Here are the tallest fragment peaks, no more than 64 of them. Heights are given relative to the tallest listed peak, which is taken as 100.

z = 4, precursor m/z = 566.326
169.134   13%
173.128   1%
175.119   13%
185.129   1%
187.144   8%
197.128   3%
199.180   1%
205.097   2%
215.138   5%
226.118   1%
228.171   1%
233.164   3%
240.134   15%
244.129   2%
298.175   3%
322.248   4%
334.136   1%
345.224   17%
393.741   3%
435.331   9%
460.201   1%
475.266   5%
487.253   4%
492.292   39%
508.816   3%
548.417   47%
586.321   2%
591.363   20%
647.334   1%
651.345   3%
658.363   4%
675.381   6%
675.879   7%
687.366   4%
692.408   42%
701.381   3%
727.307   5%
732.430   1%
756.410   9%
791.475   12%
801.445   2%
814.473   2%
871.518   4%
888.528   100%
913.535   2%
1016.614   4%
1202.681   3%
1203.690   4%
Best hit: VKDDKTLLFGEKPVTVFGIR
P(correct): 99%
Modified residues: none; Formula: C105H172N26O29; Calculated mass: 2261.2784 Da; Cleavages seen: 13 of 19; Precursor neutral mass: 2261.275 Da; Residues the ladder does not order: V1-K2, D3-K5, G10-E11, G18-I19
Ion assignments: 888.528 y8 | 692.408 y6 | 492.292 y4 | 591.363 y5 | 345.224 y3 | 169.134 internal PV-CO | 175.119 y1 | 791.475 y7 | 187.144 internal TL-CO | 675.879 y12++ 13C | 675.381 y12++ | 475.266 y4-NH3 | 215.138 internal TL | 687.366 b6 | 1203.690 y11 13C | 487.253 internal KDDK | 197.128 internal PV | 1202.681 y11 | 298.175 internal PVT | 508.816 y9++ | 244.129 internal KD | 205.097 internal FG | 913.535 b8 | 586.321 b5 | 228.171 b2 | 460.201 internal DDKT

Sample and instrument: The sample material stems from Arabidopsis thaliana. Sample conditions: strain: Col-0; material: roots; treatment: naphthyl acetic acid; dose: 5 µM; time: 3 days after treatment (17 days growth); medium: 0.3x Murashige and Skoog, 1% sucrose, liquid; extract: anti-GFP co-immunoprecipitation of crosslinked microsomes. Proteins were digested with trypsin. Spectrometer: Q Exactive.